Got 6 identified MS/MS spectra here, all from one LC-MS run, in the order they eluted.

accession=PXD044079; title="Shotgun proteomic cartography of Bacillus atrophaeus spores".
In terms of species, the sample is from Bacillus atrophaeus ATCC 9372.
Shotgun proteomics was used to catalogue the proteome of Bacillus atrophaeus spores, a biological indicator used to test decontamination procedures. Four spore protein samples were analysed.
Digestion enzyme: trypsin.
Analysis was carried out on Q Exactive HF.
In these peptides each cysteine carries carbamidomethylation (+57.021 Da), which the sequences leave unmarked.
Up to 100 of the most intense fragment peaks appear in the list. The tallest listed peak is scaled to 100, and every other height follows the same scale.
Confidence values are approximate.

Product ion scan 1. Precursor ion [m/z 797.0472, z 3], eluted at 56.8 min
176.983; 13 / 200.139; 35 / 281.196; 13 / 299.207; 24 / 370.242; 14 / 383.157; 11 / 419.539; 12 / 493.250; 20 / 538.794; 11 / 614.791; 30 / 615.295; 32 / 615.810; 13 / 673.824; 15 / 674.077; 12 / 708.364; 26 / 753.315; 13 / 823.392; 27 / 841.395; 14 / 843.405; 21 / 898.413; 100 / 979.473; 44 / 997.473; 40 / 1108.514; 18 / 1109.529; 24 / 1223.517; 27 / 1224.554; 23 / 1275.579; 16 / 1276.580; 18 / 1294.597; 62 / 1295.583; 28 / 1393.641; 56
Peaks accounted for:
  841.395 y7
  898.413 y8 +G
  997.473 y9 +V
  1275.579 y11 +DY
  843.405 b8
  493.250 b10 2+ +AA
  614.791 b13 2+ +GAD
  708.364 y6-H2O
  823.392 y7-H2O
  979.473 y9-H2O
  200.139 internal KA
  615.295 b13 2+ 13C
  1276.580 y11 13C
Top hit: GEKAKEAEAAGADYVGDSDYITK with an M+1 precursor (confidence 90%)
Modifications: none | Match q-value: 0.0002 | Observed mass: 2388.120 Da (M+1 peak) | Order taken from the database: G1-E8, G11-A12, D17-K23

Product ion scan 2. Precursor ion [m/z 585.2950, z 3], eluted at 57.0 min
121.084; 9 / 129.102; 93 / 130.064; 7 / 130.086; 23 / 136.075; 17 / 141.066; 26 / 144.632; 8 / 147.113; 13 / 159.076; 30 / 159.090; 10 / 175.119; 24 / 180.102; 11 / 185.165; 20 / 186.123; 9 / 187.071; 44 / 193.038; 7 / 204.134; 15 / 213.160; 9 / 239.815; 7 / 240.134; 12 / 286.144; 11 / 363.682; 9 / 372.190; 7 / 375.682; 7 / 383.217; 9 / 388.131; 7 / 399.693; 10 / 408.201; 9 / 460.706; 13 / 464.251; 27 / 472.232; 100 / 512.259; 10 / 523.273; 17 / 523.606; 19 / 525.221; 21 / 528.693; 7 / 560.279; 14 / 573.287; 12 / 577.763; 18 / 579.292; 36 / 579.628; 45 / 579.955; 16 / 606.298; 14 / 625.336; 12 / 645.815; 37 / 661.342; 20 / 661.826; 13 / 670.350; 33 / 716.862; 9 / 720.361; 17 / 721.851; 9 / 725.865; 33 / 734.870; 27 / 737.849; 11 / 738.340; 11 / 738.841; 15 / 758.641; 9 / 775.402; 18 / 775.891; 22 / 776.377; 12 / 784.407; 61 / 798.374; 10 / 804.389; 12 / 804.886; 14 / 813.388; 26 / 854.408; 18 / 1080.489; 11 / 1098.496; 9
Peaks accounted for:
  147.113 y1 +K
  204.134 y2 +G
  464.251 y4 +PY
  606.298 y10 2+
  670.350 y11 2+ +K
  734.870 y12 2+ +E
  784.407 y13 2+ +V
  523.273 y13 3+
  187.071 b2 +GE
  460.706 b8 2+
  525.221 b9 2+ +E
  645.815 b11 2+ +IK
  804.389 b14 2+ +PYG
  129.102 y1-H2O
  130.086 y1-NH3
  186.123 y2-H2O
  661.342 y11-H2O 2+
  725.865 y12-H2O 2+
  775.402 y13-H2O 2+
  775.891 y13-NH3 2+
  159.076 a2
  579.292 parent-H2O 3+
  136.075 imm. Y
  523.606 y13 3+ 13C
  579.628 parent-H2O 3+ 13C
  804.886 b14 2+ 13C
Top hit: GEVEKLPEEIKPYGK + a calcium ion in place of two protons (+37.947 Da) (site open) (confidence 90%)
Observed mass: 1752.863 Da

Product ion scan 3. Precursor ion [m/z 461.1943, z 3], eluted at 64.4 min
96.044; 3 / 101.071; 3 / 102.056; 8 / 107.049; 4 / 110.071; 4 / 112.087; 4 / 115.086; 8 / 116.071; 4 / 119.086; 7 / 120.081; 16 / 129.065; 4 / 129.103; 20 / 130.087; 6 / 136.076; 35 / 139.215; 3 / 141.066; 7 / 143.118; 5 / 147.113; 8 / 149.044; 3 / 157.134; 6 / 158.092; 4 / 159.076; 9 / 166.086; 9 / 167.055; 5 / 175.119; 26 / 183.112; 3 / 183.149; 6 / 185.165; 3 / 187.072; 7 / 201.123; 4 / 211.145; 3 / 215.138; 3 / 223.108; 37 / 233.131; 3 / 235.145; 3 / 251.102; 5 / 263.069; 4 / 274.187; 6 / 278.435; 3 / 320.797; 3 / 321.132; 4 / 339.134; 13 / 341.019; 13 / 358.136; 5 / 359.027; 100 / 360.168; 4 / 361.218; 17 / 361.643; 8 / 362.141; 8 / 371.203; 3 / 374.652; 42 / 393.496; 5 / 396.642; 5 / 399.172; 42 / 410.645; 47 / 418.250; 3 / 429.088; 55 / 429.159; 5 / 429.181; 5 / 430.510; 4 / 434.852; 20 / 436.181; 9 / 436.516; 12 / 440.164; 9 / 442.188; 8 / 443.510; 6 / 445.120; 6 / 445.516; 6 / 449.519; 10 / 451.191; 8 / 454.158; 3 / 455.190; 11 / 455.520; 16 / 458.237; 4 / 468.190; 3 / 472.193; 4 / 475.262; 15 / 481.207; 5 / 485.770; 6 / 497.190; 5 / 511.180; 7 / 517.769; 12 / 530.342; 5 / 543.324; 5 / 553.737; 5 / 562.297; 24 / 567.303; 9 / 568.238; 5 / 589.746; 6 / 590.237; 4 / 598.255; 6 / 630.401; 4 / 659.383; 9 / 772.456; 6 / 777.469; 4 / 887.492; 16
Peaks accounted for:
  175.119 y1 +R
  274.187 y2 +V
  361.218 y3 +S
  475.262 y4 +N
  562.297 y5 +S
  358.136 y6 2+ +D(+37.95)
  481.207 y8 2+ +FV
  598.255 y10 2+ +AY
  399.172 y10 3+
  442.188 y11 3+ +E
  187.072 b2 +GE
  568.238 b5 +AYF
  158.092 y1-NH3
  458.237 y4-NH3
  553.737 y9-H2O 2+
  589.746 y10-NH3 2+
  159.076 a2
  455.190 parent-H2O 3+
  455.520 parent-NH3 3+
  102.056 imm. E
  112.087 imm. R-NH3
  120.081 imm. F
  136.076 imm. Y
Top hit: GEAYFVDSNSVR + a calcium ion in place of two protons (+37.947 Da) (site open) (confidence 90%)
Observed mass: 1380.561 Da

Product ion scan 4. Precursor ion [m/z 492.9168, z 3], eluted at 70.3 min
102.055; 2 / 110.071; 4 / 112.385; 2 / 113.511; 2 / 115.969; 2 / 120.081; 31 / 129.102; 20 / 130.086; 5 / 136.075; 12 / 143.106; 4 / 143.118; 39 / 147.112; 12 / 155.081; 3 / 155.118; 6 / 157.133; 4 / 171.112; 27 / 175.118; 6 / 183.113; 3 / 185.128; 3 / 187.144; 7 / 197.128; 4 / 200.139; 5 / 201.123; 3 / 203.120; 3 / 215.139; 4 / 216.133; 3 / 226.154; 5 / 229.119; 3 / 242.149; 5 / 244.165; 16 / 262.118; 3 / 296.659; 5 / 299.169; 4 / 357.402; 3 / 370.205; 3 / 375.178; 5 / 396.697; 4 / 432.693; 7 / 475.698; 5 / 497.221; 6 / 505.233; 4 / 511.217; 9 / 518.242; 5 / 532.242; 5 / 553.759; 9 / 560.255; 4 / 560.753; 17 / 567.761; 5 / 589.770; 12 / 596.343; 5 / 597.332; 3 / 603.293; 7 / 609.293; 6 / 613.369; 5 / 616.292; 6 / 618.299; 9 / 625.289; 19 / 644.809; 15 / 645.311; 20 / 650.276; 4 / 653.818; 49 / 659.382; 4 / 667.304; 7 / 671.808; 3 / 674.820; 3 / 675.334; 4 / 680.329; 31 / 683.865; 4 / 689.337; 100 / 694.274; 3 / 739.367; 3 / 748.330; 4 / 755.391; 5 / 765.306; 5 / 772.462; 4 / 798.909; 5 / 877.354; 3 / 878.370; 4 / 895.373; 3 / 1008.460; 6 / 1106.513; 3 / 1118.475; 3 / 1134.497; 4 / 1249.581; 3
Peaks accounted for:
  147.112 y1 +K
  244.165 y2 +P
  613.369 y5 +QQL
  895.373 y7 +E(+37.95)D
  1008.460 y8 +I
  618.299 y10 2+ +VQ
  653.818 y11 2+ +A
  689.337 y12 2+ +A
  171.112 b2 +VA
  242.149 b3 +A
  129.102 y1-H2O
  130.086 y1-NH3
  226.154 y2-H2O
  596.343 y5-NH3
  560.255 y9-NH3 2+
  609.293 y10-H2O 2+
  644.809 y11-H2O 2+
  645.311 y11-NH3 2+
  680.329 y12-H2O 2+
  143.118 a2
  299.169 internal AVQ
  370.205 internal QQL
Top hit: VAAVQIEDQQLPK with a calcium ion in place of two protons (+37.947 Da); the site is not settled (confidence 90%)
Observed mass: 1475.729 Da

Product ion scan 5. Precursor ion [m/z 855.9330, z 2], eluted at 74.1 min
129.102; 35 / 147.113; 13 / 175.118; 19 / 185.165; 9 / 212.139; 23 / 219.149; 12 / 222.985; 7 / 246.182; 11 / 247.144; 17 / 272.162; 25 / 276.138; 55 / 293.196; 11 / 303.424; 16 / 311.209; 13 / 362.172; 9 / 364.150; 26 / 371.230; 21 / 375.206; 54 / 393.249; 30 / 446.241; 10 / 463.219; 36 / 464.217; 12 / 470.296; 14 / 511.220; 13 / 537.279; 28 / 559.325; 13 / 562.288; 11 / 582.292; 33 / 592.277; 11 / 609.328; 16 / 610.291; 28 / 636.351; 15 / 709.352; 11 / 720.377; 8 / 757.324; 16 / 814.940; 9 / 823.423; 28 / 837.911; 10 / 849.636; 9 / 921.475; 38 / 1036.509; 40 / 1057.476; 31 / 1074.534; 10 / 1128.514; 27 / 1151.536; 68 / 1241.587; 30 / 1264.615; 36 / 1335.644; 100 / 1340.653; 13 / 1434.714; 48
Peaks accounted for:
  175.118 y1 +R
  537.279 y5
  636.351 y6 +V
  921.475 y9 +GEV
  1036.509 y10 +D
  1151.536 y11 +D
  1264.615 y12 +L
  1335.644 y13 +A
  1434.714 y14 +V
  276.138 b2 +M(+15.99)K
  375.206 b3 +V
  446.241 b4 +A
  559.325 b5 +L
  1074.534 b10
  709.352 y14-NH3 2+
  212.139 b2-CH4SO
  311.209 b3-CH4SO
  1057.476 b10-NH3
Top hit: M(+15.99)KVALDDGEVVGFSAR with an M+1 precursor (confidence 99%)
Modifications: oxidation on M1 | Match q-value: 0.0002 | Observed mass: 1709.851 Da (M+1 peak) | Order taken from the database: M1-K2, G8-V10, G12-A15

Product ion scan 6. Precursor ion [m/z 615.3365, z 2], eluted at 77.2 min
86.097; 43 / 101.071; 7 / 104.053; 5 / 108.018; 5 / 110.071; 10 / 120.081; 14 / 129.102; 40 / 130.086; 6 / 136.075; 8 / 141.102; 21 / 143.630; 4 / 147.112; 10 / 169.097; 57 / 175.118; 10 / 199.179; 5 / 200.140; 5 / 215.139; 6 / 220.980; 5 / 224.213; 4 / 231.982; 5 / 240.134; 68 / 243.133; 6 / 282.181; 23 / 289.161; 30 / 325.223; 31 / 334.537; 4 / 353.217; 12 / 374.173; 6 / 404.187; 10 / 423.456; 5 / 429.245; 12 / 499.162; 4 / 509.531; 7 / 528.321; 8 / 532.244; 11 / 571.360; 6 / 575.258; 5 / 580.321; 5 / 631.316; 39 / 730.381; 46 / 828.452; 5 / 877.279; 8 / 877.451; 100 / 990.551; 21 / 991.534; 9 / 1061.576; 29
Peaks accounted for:
  175.118 y1 +R
  289.161 y2 +N
  404.187 y3 +N(+0.98)
  532.244 y4 +Q
  631.316 y5 +V
  730.381 y6 +V
  877.451 y7 +F
  1061.576 y9 +AI
  169.097 b2 +AP
  240.134 b3 +A
  353.217 b4 +I
  141.102 a2
  325.223 a4
  282.181 internal PAI
  86.097 imm. L/I
  101.071 imm. Q
  120.081 imm. F
Top hit: APAIFVVQN(+0.98)NR (confidence 95%)
Modifications: deamidation on N9 | Mass error: +1.6 ppm | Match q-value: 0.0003 | Observed mass: 1228.658 Da | Order taken from the database: A1-P2